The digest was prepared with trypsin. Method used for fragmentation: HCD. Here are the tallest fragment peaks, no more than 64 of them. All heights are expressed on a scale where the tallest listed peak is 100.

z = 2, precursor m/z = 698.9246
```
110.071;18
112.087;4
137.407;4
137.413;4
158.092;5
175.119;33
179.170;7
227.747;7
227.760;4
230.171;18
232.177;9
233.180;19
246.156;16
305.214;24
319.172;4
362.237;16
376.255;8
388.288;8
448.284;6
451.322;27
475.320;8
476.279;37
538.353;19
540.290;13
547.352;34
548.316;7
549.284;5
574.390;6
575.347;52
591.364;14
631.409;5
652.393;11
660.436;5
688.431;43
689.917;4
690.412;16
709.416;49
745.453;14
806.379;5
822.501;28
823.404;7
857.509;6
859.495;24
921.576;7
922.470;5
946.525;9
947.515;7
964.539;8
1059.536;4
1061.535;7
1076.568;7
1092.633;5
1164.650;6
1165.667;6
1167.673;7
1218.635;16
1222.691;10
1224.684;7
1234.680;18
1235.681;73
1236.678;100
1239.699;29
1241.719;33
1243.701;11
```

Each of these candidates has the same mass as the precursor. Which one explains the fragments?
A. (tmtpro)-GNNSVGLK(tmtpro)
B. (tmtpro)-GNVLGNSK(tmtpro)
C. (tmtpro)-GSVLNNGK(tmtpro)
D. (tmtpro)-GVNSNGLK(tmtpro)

B.

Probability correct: 0.99
Peak labels: 451.322 y1 | 538.353 y2 | 652.393 y3 | 709.416 y4 | 822.501 y5 | 921.576 y6 | 362.237 b1 | 476.279 b2 | 575.347 b3 | 688.431 b4 | 745.453 b5 | 859.495 b6 | 946.525 b7 | 448.284 a2 | 547.352 a3 | 660.436 a4 | 689.917 precursor-H2O^2 | 690.412 precursor-NH3^2 | 305.214 tag ion